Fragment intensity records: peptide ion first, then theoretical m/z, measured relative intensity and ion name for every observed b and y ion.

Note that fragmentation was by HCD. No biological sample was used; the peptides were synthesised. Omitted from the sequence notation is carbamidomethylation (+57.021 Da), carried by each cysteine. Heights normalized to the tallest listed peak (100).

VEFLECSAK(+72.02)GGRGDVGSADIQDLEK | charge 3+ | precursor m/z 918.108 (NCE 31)
147.113 : 39 <y1>
229.118 : 100 <b2>
276.155 : 32 <y2>
376.187 : 46 <b3>
389.239 : 14 <y3>
489.271 : 6 <b4>
504.266 : 21 <y4>
632.325 : 6 <y5>
703.840 : 6 <b12 2+>
745.409 : 18 <y6>
778.344 : 1 <b6>
780.387 : 4 <y15 2+>
808.897 : 44 <y16 2+>
839.399 : 14 <b15 2+>
860.436 : 3 <y7>
908.955 : 45 <y17 2+>
931.473 : 1 <y8>
944.474 : 1 <y18 2+>
987.990 : 46 <y19 2+>
1004.457 : 5 <b19 2+>
1018.505 : 1 <y9>
1075.527 : 17 <y10>
1174.595 : 13 <y11>
1189.069 : 2 <y22 2+>
1239.084 : 2 <b23 2+>
1250.572 : 2 <b11>
1289.622 : 6 <y12>
1327.124 : 2 <y24 2+>
1346.643 : 1 <y13>
1616.787 : 1 <y16>

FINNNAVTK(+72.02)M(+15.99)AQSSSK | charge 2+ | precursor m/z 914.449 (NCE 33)
234.145 : 31 <y2>
261.160 : 44 <b2>
321.177 : 49 <y3>
408.209 : 63 <y4>
607.305 : 59 <y6>
954.456 : 28 <y8>
1055.504 : 100 <y9>
1154.572 : 61 <y10>

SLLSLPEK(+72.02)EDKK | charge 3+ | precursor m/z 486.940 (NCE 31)
138.108 : 1 <y2 2+>
147.113 : 16 <y1>
201.123 : 98 <b2>
275.208 : 22 <y2>
314.207 : 6 <b3>
360.200 : 3 <y5 2+>
390.235 : 2 <y3>
424.722 : 1 <y6 2+>
473.248 : 100 <y7 2+>
519.277 : 5 <y4>
529.790 : 17 <y8 2+>
573.306 : 24 <y9 2+>
629.848 : 29 <y10 2+>
686.390 : 1 <y11 2+>
719.393 : 8 <y5>
740.419 : 1 <b7>
848.436 : 8 <y6>
945.489 : 76 <y7>
1058.573 : 6 <y8>
1145.605 : 3 <y9>

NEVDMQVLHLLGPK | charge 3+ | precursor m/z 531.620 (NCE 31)
147.113 : 16 <y1>
151.097 : 3 <y3 2+>
244.093 : 94 <b2>
244.166 : 18 <y2>
301.187 : 58 <y3>
332.711 : 18 <y6 2+>
343.161 : 22 <b3>
389.253 : 15 <y7 2+>
414.271 : 34 <y4>
438.787 : 16 <y8 2+>
458.188 : 4 <b4>
502.816 : 17 <y9 2+>
527.355 : 36 <y5>
568.336 : 52 <y10 2+>
589.229 : 1 <b5>
590.295 : 1 <b10 2+>
625.850 : 100 <y11 2+>
664.414 : 77 <y6>
675.384 : 48 <y12 2+>
717.287 : 2 <b6>
723.874 : 1 <b13 2+>
739.905 : 4 <y13 2+>
777.498 : 94 <y7>
816.356 : 1 <b7>
876.567 : 55 <y8>
1004.625 : 24 <y9>
1066.499 : 1 <b9>
1135.666 : 5 <y10>
1179.583 : 1 <b10>
1250.693 : 4 <y11>

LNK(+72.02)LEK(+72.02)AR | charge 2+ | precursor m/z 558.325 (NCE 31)
175.119 : 84 <y1>
228.134 : 30 <b2>
246.156 : 22 <y2>
344.703 : 2 <y5 2+>
428.250 : 44 <b3>
435.750 : 5 <b6 2+>
444.761 : 18 <y6 2+>
446.272 : 31 <y3>
501.783 : 5 <y7 2+>
575.315 : 100 <y4>
670.377 : 2 <b5>
688.399 : 97 <y5>
870.493 : 7 <b6>
888.515 : 70 <y6>
941.530 : 1 <b7>
1002.558 : 16 <y7>

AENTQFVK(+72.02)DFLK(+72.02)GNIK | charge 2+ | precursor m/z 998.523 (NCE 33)
147.113 : 18 <y1>
201.087 : 34 <b2>
260.197 : 12 <y2>
315.130 : 24 <b3>
374.240 : 14 <y3>
416.178 : 31 <b4>
431.261 : 94 <y4>
544.236 : 13 <b5>
631.377 : 65 <y5>
691.305 : 12 <b6>
744.461 : 34 <y6>
790.373 : 6 <b7>
891.530 : 46 <y7>
1006.557 : 71 <y8>
1105.516 : 3 <b9>
1206.673 : 100 <y9>
1305.741 : 71 <y10>
1452.810 : 60 <y11>
1580.868 : 10 <y12>
1681.916 : 4 <y13>

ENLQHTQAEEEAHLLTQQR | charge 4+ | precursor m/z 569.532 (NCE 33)
175.119 : 34 <y1>
244.093 : 11 <b2>
303.178 : 7 <y2>
431.236 : 15 <y3>
448.259 : 37 <y7 2+>
483.778 : 17 <y8 2+>
532.284 : 57 <y4>
548.299 : 6 <y9 2+>
597.631 : 27 <y15 3+>
612.820 : 21 <y10 2+>
645.368 : 100 <y5>
677.341 : 22 <y11 2+>
712.860 : 39 <y12 2+>
758.452 : 73 <y6>
776.889 : 6 <y13 2+>
827.413 : 18 <y14 2+>
895.511 : 29 <y7>
895.943 : 11 <y15 2+>
922.438 : 10 <b8>
966.548 : 15 <y8>
1095.591 : 5 <y9>

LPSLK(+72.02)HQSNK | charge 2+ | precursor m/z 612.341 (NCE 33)
147.113 : 19 <y1>
211.144 : 17 <b2>
261.156 : 14 <y2>
298.176 : 16 <b3>
348.188 : 14 <y3>
476.246 : 16 <y4>
507.272 : 25 <y8 2+>
555.799 : 100 <y9 2+>
613.305 : 40 <y5>
813.421 : 18 <y6>
926.505 : 13 <y7>
1013.537 : 48 <y8>
1110.590 : 14 <y9>

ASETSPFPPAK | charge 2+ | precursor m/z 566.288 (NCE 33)
147.113 : 13 <y1>
159.076 : 13 <b2>
218.150 : 6 <y2>
288.119 : 3 <b3>
315.203 : 13 <y3>
328.692 : 8 <y6 2+>
372.208 : 3 <y7 2+>
389.167 : 1 <b4>
412.255 : 100 <y4>
559.324 : 7 <y5>
656.377 : 41 <y6>
743.409 : 24 <y7>
817.373 : 6 <b8>
844.456 : 28 <y8>
973.499 : 12 <y9>
1060.531 : 3 <y10>

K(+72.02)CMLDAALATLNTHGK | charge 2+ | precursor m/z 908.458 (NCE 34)
147.113 : 70 <y1>
204.134 : 30 <y2>
341.193 : 96 <y3>
442.241 : 65 <y4>
556.284 : 48 <y5>
669.368 : 48 <y6>
770.416 : 70 <y7>
841.453 : 100 <y8>
954.537 : 61 <y9>
1096.611 : 66 <y11>
1211.638 : 78 <y12>
1324.722 : 41 <y13>
1455.762 : 24 <y14>

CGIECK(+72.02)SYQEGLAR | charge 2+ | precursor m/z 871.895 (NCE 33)
175.119 : 44 <y1>
246.156 : 22 <y2>
359.240 : 4 <y3>
416.262 : 31 <y4>
545.304 : 23 <y5>
562.291 : 5 <y9 2+>
673.363 : 29 <y6>
836.426 : 36 <y7>
923.458 : 100 <y8>
1123.574 : 30 <y9>

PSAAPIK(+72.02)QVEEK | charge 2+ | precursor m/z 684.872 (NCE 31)
147.113 : 21 <y1>
185.092 : 39 <b2>
256.129 : 77 <b3>
276.155 : 8 <y2>
327.166 : 43 <b4>
405.198 : 12 <y3>
424.219 : 4 <b5>
482.777 : 5 <b9 2+>
504.266 : 12 <y4>
521.793 : 19 <y8 2+>
537.303 : 1 <b6>
557.311 : 8 <y9 2+>
592.830 : 1 <y10 2+>
632.325 : 10 <y5>
737.419 : 2 <b7>
832.441 : 25 <y6>
865.478 : 5 <b8>
945.525 : 6 <y7>
964.546 : 3 <b9>
1042.578 : 100 <y8>
1093.589 : 2 <b10>
1113.615 : 21 <y9>
1184.652 : 22 <y10>
1222.631 : 1 <b11>
1271.684 : 23 <y11>